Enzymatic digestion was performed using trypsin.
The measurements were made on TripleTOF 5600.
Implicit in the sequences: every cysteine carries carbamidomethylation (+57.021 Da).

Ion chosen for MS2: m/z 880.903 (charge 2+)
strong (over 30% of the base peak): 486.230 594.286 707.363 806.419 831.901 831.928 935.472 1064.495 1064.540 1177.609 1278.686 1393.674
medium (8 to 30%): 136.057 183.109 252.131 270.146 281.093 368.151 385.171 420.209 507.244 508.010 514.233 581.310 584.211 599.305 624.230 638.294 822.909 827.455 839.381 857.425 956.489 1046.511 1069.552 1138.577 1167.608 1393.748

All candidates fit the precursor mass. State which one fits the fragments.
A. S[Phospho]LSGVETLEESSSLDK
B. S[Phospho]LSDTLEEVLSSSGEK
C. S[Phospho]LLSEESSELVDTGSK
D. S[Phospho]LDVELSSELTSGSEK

Choice B (S[Phospho]LSDTLEEVLSSSGEK).

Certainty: 95%
Interpreted peaks:
- y4, 420.209
- y5 +S, 507.244
- y7 +LS, 707.363
- y8 +V, 806.419
- y9 +E, 935.472
- y10 +E, 1064.495
- y11 +L, 1177.609
- y13 +DT, 1393.674
- b2 +S[Phospho]L, 281.093
- y10-H2O, 1046.511
- b2-H3PO4, 183.109
- b3-H3PO4, 270.146
- b4-H3PO4, 385.171
- b6-H3PO4, 599.305
- b10-H3PO4, 1069.552
- parent-H3PO4^2+, 831.901